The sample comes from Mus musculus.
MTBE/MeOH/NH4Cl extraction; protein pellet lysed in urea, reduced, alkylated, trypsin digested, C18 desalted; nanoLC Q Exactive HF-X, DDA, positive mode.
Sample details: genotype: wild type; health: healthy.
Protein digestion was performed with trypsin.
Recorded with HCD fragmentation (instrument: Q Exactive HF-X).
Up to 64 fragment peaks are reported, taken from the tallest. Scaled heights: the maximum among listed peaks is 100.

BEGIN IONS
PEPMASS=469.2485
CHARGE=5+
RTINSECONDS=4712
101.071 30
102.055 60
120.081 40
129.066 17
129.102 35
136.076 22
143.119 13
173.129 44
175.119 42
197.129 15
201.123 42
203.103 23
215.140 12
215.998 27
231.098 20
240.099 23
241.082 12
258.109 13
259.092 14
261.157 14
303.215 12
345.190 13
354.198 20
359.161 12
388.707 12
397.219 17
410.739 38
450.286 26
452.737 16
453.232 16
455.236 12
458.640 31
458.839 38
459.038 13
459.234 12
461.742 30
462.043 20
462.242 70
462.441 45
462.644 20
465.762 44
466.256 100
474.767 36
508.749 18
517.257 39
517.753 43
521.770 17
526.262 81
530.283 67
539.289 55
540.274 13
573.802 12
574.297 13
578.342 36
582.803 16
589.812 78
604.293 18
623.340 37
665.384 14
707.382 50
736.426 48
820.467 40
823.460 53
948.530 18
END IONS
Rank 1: QKHTQAVEELTEQLEQFKR
P(correct): 99%
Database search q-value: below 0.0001 | Protein's organism: Mus musculus | Neutral mass: 2341.206 Da
Ions assigned:
a1 101.07
imm. E 102.06
b2-H2O++ 120.08
y1 175.12
internal-LT-H2O 197.13
internal-TE-CO 203.10
internal-LT 215.14
internal-TE 231.10
internal-EQ-H2O 240.10
internal-EE-H2O 241.08
internal-EQ 258.11
internal-EE 259.09
y2 303.22
y5-H2O++ 345.19
y5++ 354.20
b7-NH3++ 388.71
b7++ 397.22
y6++ 410.74
y3 450.29
b8-H2O++ 452.74
b8-NH3++ 453.23
b8++ 461.74
y7-H2O++ 465.76
y7-NH3++ 466.26
y7++ 474.77
b9-NH3++ 517.75
b9++ 526.26
y8-H2O++ 530.28
y8++ 539.29
b10-H2O++ 573.80
b10-NH3++ 574.30
y4 578.34
b10++ 582.80
y9++ 589.81
y5 707.38
y6 820.47
y7 948.53